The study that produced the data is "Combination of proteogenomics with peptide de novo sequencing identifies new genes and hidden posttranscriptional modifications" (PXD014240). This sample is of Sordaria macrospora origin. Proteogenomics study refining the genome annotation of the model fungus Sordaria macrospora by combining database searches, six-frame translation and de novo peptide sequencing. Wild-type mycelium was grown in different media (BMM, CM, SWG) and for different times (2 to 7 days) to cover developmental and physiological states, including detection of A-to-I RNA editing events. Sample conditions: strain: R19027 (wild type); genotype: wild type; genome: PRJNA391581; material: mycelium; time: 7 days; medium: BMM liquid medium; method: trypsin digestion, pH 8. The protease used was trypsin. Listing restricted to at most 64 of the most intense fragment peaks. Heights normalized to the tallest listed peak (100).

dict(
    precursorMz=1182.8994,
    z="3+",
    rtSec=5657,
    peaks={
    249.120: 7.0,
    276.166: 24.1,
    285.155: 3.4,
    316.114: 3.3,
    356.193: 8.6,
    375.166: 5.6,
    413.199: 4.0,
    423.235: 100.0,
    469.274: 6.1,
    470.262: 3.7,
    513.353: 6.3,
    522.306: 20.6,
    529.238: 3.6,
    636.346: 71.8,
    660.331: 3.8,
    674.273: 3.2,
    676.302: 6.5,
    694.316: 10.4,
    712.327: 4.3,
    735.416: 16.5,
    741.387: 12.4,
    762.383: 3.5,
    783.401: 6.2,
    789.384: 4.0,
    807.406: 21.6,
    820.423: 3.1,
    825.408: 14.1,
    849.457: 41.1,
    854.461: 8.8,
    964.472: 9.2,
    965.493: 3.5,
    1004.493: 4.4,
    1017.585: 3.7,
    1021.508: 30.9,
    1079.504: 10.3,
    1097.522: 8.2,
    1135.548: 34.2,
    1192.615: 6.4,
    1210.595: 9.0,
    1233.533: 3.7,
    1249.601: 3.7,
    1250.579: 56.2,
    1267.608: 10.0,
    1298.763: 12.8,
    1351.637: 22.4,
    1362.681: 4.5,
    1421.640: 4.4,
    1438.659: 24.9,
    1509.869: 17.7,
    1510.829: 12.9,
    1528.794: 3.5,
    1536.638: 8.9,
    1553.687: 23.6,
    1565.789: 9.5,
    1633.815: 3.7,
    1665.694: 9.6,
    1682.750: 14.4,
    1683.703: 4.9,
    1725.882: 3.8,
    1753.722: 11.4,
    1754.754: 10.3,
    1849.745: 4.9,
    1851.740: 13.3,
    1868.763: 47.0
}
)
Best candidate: FTGSFTALGSQIGLNAIDAEDSTDNGDNVNVFTR
Probability correct: 90%
Also possible: -
Mods: none; Elemental formula: C151H232N42O57; Monoisotopic mass: 3545.6546 Da; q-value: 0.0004; Neutral mass: 3545.676 Da; Cleavage: one end was not made by the enzyme; Residues the ladder does not order: F1-T2, G3-A7, G9-Q11, L14-A16, D18-A19, T33-R34
Matched peaks: 249.120: b2; 276.166: y2; 285.155: internal GLN; 316.114: internal DAE; 356.193: internal GLNA; 375.166: b4-H2O; 423.235: y3; 522.306: y4; 636.346: y5; 676.302: y12 2+; 694.316: b7-H2O; 712.327: b7; 735.416: y6; 807.406: b8-H2O; 825.408: b8; 849.457: y7; 964.472: y8; 1004.493: y9-NH3; 1021.508: y9; 1079.504: b11-H2O; 1097.522: b11; 1135.548: y10; 1192.615: b12-H2O; 1210.595: b12; 1233.533: y11-NH3; 1249.601: b13-H2O; 1250.579: y11; 1267.608: b13; 1351.637: y12; 1362.681: b14-H2O; 1421.640: y13-NH3; 1438.659: y13; 1536.638: y14-NH3; 1553.687: y14; 1565.789: b16; 1665.694: y15-NH3; 1682.750: y15; 1851.740: y17-NH3; 1868.763: y17